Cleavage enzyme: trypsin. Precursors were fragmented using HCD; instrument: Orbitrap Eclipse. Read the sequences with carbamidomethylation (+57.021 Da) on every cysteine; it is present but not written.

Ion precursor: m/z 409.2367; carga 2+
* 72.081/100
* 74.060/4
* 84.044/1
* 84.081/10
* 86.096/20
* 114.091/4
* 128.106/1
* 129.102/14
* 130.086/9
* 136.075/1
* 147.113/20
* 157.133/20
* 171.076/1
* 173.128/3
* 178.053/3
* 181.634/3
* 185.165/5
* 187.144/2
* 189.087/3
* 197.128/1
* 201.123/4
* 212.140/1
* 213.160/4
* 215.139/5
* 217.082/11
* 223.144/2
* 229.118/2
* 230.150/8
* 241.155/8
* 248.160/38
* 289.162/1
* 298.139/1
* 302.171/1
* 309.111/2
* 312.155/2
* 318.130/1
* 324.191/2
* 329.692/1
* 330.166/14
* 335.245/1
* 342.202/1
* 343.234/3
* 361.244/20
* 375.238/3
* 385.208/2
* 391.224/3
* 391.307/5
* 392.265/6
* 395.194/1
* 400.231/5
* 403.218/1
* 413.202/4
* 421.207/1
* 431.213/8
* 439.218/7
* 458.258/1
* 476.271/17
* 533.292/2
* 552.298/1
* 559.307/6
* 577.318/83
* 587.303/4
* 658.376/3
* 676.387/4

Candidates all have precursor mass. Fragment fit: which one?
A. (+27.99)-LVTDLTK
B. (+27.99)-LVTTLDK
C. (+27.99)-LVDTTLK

A fits best. Matches (b and y ions) = 9 for A, 7 for B and 6 for C.

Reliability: 0.85
Annotated peaks:
- 72.081: imm V
- 74.060: imm T
- 84.081: imm K-NH3
- 86.096: imm L/I
- 114.091: a1
- 129.102: y1-H2O
- 130.086: y1-NH3
- 147.113: y1
- 173.128: VT-CO internal
- 187.144: LT-CO internal
- 189.087: TD-CO internal
- 197.128: LT-H2O internal
- 201.123: VT internal
- 213.160: a2
- 215.139: LT internal
- 217.082: TD internal
- 223.144: b2-H2O
- 229.118: DL internal
- 230.150: y2-H2O
- 241.155: b2
- 248.160: y2
- 289.162: y5++
- 312.155: TDL-H2O internal
- 324.191: b3-H2O
- 329.692: y6-H2O++
- 330.166: TDL internal
- 342.202: b3
- 343.234: y3-H2O
- 361.244: y3
- 400.231: parent-H2O++
- 431.213: TDLT internal
- 439.218: b4-H2O
- 458.258: y4-H2O
- 476.271: y4
- 552.298: b5-H2O
- 559.307: y5-H2O
- 577.318: y5
- 658.376: y6-H2O
- 676.387: y6